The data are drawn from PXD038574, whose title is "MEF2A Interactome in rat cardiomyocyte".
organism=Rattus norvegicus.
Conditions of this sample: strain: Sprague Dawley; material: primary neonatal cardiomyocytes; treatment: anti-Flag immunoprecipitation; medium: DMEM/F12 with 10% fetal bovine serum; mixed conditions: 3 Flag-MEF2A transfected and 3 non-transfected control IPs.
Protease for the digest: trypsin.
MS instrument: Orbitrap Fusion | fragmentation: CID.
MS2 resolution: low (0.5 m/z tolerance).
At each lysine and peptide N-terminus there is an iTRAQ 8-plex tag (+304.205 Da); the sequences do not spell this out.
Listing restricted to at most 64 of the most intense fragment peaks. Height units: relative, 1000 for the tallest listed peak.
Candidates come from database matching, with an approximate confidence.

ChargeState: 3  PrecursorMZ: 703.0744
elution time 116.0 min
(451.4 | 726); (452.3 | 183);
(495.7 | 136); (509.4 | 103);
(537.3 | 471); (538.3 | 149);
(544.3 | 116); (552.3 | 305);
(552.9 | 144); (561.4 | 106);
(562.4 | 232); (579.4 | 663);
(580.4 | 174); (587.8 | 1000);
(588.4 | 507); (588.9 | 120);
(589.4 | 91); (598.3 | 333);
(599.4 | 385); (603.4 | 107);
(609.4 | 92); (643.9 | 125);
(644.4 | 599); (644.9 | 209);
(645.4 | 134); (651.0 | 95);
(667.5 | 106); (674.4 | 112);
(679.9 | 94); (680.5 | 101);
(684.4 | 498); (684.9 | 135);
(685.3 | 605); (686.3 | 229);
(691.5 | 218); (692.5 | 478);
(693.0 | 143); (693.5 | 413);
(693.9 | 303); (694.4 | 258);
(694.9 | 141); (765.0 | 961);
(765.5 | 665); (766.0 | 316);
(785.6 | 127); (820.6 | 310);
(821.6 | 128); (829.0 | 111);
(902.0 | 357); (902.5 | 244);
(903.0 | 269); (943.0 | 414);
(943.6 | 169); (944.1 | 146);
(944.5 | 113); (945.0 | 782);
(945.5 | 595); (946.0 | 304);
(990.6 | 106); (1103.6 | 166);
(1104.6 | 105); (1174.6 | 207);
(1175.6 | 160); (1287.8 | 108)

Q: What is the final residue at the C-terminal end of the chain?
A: K = lysine.

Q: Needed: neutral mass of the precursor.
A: The value is 2106.201 Da, the product of (m/z − 1.00728) and 3.

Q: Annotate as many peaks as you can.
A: y1+ (451.4) | y2+ (579.4) | y3+ (692.5) | y4+ (820.6) | b6+ (990.6) | b6++ (495.7) | b7+ (1103.6) | b7++ (552.3) | b8+ (1174.6) | b8++ (587.8) | b9+ (1287.8) | b9++ (644.4) | b11++ (765.0) | b12++ (829.0) | y2-H2O+ (561.4) | y2-NH3+ (562.4) | y3-H2O+ (674.4) | b5-NH3+ (902.5) | y1+ 13C (452.3) | y2+ 13C (580.4) | y4+ 13C (821.6) | b7+ 13C (1104.6) | b8+ 13C (1175.6)

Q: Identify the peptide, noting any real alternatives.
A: IEDEQALALQLQK, probability 99%

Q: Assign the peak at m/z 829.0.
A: Ion: b12++. m/z: 829.0. Corresponds to the first 12 residues (IEDEQALALQLQ), charge 2+.

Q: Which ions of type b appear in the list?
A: b6, b7, b8, b9, b11 and b12.